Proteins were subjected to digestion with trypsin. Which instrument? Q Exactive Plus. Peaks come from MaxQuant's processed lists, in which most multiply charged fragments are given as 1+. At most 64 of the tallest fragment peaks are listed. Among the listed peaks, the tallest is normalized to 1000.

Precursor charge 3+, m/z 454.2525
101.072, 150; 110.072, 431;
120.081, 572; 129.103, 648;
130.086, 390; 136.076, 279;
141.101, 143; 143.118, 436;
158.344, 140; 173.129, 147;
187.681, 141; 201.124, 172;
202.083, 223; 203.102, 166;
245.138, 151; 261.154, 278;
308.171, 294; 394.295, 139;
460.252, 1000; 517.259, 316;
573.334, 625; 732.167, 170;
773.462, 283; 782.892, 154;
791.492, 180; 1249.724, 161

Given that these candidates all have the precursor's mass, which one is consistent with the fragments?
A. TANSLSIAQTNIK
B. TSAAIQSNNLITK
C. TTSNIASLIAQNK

(C)
Match counts for b and y ions: 0 for A, 0 for B and 6 for C.

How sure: 99%
Explained peaks: 261.154 y(2), 460.252 y(4), 573.334 y(5), 773.462 y(7), 203.102 b(2), 517.259 b(5), 129.103 y(1)-H2O, 130.086 y(1)-NH3, 101.072 imm. Q